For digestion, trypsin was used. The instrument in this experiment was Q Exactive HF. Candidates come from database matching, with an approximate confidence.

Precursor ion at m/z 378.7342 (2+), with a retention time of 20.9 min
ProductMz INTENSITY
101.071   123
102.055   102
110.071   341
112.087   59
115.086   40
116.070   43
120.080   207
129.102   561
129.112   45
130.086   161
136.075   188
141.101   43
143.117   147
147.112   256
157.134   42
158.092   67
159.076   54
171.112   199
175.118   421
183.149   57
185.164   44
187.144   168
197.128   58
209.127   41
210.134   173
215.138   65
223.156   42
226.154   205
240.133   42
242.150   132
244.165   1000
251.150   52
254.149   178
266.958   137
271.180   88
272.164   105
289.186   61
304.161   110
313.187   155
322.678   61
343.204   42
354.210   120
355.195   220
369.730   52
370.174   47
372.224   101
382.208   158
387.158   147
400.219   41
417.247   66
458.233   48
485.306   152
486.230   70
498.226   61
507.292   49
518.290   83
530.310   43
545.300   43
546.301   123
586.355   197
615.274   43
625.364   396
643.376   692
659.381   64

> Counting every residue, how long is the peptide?
7 amino acid residues.

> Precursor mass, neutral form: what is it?
Neutral mass = 2 × (m/z − 1.00728) = 755.454 Da.

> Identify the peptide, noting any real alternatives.
LGTLQPK (firm)

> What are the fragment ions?
y_1 at 147.112, y_2 at 244.165, y_3 at 372.224, y_4 at 485.306, y_5 at 586.355, y_6 at 643.376, b_2 at 171.112, y_1-H2O at 129.102, y_1-NH3 at 130.086, y_2-H2O at 226.154, y_3-H2O at 354.210, y_3-NH3 at 355.195, y_6-H2O at 625.364, y_6-H2O²⁺ at 313.187, b_3-H2O at 254.149, a_2 at 143.117, precursor-H2O²⁺ at 369.730, internal GT at 159.076, internal TL-CO at 187.144, internal TL-H2O at 197.128, internal TL at 215.138, internal LQ at 242.150, internal GTLQ at 400.219, Imm-Q at 101.071